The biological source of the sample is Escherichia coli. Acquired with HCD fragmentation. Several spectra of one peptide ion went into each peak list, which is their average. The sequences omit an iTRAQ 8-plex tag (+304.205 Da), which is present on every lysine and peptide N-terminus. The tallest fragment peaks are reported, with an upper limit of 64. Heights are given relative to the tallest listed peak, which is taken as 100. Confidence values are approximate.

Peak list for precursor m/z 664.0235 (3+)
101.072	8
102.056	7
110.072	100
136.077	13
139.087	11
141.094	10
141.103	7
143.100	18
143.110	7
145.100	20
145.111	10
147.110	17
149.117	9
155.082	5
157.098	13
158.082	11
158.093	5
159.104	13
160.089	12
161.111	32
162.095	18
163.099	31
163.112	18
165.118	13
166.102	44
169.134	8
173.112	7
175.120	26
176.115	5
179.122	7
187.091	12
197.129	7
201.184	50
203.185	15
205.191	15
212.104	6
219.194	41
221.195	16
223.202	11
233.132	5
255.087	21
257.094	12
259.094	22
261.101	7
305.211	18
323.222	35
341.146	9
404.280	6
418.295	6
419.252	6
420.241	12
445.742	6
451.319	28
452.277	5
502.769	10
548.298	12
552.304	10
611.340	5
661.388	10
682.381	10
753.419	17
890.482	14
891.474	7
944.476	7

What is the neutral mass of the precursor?
1989.049 Da; that is (m/z − 1.00728) times 3.

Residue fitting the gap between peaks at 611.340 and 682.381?
The difference is 71.041, which corresponds to alanine (A), residue mass 71.037.

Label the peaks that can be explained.
immonium E = 102.056, immonium H = 110.072, y1-17 = 158.093, y1 = 175.120, internal PGG = 212.104, cleaved tag = 305.211, internal PGGE = 341.146, b1 = 419.252, y7^2 = 445.742, b2 = 548.298, y4 = 611.340, b3 = 661.388, y5 = 682.381, y6 = 753.419, y7 = 890.482, y7 13C = 891.474

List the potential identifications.
NELPGGEVHAAWHLR - very high, 99%

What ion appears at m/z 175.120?
m/z 175.120 is due to y1, that is, the last residue (R), charge 1+.

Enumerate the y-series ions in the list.
y1, y4, y5, y6 and y7.

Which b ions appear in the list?
b1, b2 and b3.

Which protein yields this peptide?
Probable ketoamine kinase YniA (yniA, P77739), residues 22 to 36.